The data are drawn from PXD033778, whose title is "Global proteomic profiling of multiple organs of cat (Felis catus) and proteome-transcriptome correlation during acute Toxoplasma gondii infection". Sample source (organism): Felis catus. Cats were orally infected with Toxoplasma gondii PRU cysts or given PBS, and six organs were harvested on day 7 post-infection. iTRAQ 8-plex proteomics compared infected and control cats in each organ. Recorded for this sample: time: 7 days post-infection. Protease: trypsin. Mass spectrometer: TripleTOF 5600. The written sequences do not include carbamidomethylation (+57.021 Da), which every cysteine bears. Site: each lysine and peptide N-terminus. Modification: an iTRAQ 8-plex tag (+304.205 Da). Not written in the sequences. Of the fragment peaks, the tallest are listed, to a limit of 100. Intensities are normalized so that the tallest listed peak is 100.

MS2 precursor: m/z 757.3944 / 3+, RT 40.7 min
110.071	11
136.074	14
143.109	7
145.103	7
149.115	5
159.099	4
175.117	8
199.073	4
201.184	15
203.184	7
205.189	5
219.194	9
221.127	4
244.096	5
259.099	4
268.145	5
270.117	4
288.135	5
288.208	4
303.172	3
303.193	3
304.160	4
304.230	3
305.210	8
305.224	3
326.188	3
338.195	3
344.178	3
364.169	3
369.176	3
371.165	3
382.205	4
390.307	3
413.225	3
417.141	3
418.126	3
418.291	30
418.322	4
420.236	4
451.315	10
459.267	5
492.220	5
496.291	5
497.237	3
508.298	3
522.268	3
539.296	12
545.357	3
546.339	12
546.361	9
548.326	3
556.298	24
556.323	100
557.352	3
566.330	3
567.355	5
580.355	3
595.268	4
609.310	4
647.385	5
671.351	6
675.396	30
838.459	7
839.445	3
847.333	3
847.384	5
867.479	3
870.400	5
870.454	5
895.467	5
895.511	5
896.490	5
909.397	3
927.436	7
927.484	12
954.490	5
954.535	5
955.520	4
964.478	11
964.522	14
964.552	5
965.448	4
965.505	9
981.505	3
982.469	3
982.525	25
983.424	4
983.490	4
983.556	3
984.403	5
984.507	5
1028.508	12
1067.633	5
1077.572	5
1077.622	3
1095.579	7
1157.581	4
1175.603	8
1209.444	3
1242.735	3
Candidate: LQEYGSIFTGAQDPGVQR (confidence 99%)
Mass error: -1.4 ppm
Explained intensity: 47%
Source protein: WASH complex subunit 1 (WASHC1, A0ABI7Z118)
Neutral mass: 2269.161 Da
Marked peaks: y(1) = 175.117 | y(2) = 303.172 | y(4) = 459.267 | y(5) = 556.323 | y(6) = 671.351 | y(8) = 870.454 | y(10) = 1028.508 | y(11) = 1175.603 | b(1) = 418.291 | b(2) = 546.361 | b(3) = 675.396 | b(4) = 838.459 | b(5) = 895.467 | b(6) = 982.525 | b(7) = 1095.579 | y(5)-NH3 = 539.296 | y(11)-H2O = 1157.581 | b(6)-H2O = 964.522 | b(6)-NH3 = 965.505 | b(7)-H2O = 1077.572 | a(1) = 390.307 | int. DPGV = 369.176 | int. PGVQ = 382.205 | Y immonium = 136.074 | whole tag = 305.210